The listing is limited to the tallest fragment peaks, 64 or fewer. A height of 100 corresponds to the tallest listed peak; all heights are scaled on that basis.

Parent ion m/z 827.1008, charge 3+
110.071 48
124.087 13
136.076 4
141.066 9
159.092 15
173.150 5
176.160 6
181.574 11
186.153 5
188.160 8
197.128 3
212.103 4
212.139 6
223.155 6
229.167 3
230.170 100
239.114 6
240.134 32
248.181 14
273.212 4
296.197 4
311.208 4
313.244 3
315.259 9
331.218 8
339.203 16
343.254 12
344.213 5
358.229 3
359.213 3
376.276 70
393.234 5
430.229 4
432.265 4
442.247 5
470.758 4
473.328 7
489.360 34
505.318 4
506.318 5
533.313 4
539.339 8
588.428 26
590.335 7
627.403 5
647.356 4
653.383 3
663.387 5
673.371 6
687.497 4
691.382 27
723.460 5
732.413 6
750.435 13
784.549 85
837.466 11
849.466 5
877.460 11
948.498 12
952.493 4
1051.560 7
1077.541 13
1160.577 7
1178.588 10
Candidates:
#1 (tmt)-TTTGTWAETHIVDSPNYK(tmt) - 0.99
Mass error: +0.4 ppm
Share of listed intensity explained: 51%
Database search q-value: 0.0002
From protein: Receptor-type tyrosine-protein phosphatase T (Ptprt, Q99M80)
Taxon: Mus musculus
Observed mass: 2478.281 Da
Order not shown by the fragments: H10-I11
Fragment annotation:
m/z 376.276: y1 +K(tmt)
m/z 539.339: y2 +Y
m/z 653.383: y3 +N
m/z 750.435: y4 +P
m/z 837.466: y5 +S
m/z 952.493: y6 +D
m/z 1051.560: y7 +V
m/z 331.218: b1 +(tmt)-T
m/z 432.265: b2 +T
m/z 533.313: b3 +T
m/z 590.335: b4 +G
m/z 691.382: b5 +T
m/z 877.460: b6 +W
m/z 948.498: b7 +A
m/z 1077.541: b8 +E
m/z 1178.588: b9 +T
m/z 673.371: b5-H2O
m/z 1160.577: b9-H2O
m/z 505.318: a3
m/z 663.387: a5
m/z 849.466: a6
m/z 110.071: imm(H)
m/z 136.076: imm(Y)
m/z 159.092: imm(W)
m/z 230.170: whole tag

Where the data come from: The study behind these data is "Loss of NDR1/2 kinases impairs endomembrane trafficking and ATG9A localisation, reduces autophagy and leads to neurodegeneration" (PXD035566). The sample material stems from Mus musculus. Sample conditions: strain: C57BL/6J background; material: hippocampus; time: postnatal day 20; extract: total proteome (phospho-enrichment flow-through), high-pH reversed-phase fraction; tmt mix: 5 control and 5 Ndr1/2 double knockout hippocampi; fraction: high-pH fraction 4. Proteins were proteolysed with trypsin. The fragmentation method was HCD, and the measurements were made on Orbitrap Eclipse.